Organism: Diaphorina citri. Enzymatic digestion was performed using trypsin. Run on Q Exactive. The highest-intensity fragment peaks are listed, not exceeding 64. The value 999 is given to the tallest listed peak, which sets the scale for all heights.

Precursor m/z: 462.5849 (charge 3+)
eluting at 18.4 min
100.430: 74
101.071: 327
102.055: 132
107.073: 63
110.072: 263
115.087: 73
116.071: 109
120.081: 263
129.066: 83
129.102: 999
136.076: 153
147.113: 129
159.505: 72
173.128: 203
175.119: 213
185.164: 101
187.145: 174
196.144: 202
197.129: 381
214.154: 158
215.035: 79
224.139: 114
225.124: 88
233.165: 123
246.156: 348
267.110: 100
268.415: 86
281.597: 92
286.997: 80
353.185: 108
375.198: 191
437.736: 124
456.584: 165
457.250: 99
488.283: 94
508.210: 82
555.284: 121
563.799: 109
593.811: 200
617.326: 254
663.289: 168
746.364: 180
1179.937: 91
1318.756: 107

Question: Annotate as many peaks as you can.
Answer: 246.156 (y2); 101.071 (a1); 617.326 (y5); 175.119 (y1); 375.198 (y3); 746.364 (y6); 456.584 (prec-H2O^3); 214.154 (a2); 102.055 (immonium E); 437.736 (y7^2); 224.139 (b2-H2O); 563.799 (y10-H2O^2); 353.185 (b3-NH3); 488.283 (y4); 225.124 (b2-NH3)

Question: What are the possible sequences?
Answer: QLQAAKEELEAR
Confidence in the match: confident

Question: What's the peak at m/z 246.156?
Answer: mz=246.156; ion=y2; description=the last 2 residues (AR), charge 1+

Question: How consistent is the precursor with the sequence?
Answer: That is an error of +1.3 ppm, since the calculated m/z is 462.5843.